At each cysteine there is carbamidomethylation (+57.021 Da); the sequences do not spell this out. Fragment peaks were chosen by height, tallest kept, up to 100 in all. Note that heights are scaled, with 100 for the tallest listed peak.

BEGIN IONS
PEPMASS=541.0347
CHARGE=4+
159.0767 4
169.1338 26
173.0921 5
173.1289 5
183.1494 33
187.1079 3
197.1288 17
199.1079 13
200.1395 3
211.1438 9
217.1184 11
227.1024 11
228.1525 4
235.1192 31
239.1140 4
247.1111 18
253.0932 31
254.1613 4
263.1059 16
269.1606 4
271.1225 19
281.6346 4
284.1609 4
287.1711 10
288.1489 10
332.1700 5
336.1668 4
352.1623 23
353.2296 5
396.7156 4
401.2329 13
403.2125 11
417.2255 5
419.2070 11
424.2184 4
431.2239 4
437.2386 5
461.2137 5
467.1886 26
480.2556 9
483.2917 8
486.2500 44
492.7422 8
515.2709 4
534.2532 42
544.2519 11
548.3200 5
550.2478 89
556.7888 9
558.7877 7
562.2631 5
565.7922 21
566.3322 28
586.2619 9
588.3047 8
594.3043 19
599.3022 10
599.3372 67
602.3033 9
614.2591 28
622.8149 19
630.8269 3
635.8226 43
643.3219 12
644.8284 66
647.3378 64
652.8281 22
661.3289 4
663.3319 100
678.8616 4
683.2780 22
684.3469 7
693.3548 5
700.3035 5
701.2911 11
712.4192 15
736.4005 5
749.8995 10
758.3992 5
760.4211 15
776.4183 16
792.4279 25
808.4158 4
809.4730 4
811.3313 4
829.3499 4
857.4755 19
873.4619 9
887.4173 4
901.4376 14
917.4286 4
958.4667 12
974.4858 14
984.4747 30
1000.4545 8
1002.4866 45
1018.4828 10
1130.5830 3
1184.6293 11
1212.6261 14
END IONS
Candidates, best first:
#1 SAKPVSQMRMATPLLMRPM(ox) [more likely than not, 70%]
#2 SAKPVSQMRMATPLLM(ox)RPM [less likely, 30%]
The peaks do not settle the modification site.
Protein match: H-2 class II histocompatibility antigen gamma chain (Cd74, P04441)
Species: Mus musculus
Precursor neutral mass: 2160.110 Da
What each peak is, assuming the first:
- 159.0767: b(2)
- 199.1079: y(2)-64
- 263.1059: y(2)
- 269.1606: b(3)-18
- 284.1609: int(PVS)
- 287.1711: b(3)
- 332.1700: y(5)(2+)
- 401.2329: int(LMR)
- 419.2070: y(3)
- 437.2386: y(7)(2+)
- 483.2917: b(5)
- 486.2500: y(4)-64
- 550.2478: y(4)
- 558.7877: b(10)(2+)
- 594.3043: b(11)(2+)
- 599.3372: y(5)-64
- 635.8226: b(12)-18(2+)
- 644.8284: b(12)(2+)
- 663.3319: y(5)
- 684.3469: b(13)-18(2+)
- 693.3548: b(13)(2+)
- 712.4192: y(6)-64
- 749.8995: b(14)(2+)
- 776.4183: y(6)
- 809.4730: y(7)-64
- 873.4619: y(7)

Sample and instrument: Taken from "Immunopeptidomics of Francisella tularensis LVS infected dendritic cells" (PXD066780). Digestion: none; peptides measured without protease treatment. The mass spectrometer used for acquisition was Q Exactive.